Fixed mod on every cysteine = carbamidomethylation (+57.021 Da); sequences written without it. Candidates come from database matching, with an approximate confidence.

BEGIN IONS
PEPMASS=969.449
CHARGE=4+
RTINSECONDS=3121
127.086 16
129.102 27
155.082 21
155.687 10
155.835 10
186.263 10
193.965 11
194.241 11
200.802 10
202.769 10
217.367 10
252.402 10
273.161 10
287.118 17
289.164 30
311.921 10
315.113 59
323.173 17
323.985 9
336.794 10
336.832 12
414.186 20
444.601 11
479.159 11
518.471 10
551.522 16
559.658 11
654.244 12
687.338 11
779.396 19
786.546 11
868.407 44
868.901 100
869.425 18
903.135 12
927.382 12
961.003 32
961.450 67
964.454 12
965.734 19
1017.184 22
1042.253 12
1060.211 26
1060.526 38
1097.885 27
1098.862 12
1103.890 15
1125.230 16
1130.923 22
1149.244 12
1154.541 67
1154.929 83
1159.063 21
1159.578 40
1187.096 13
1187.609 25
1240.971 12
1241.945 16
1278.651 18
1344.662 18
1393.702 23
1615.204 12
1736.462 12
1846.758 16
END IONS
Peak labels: 127.086 [a2], 155.082 [b2], 287.118 [a3], 289.164 [y2], 315.113 [b3], 961.450 [y8]
Peptide candidates:
1) GPCVAVLEDHDKHVFGGFASCSWEVKPQFQGDNR with an M+1 precursor [0.60]
2) none of these [0.40]

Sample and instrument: The sample is from Homo sapiens. Protease for the digest: trypsin. Fragmentation type: HCD.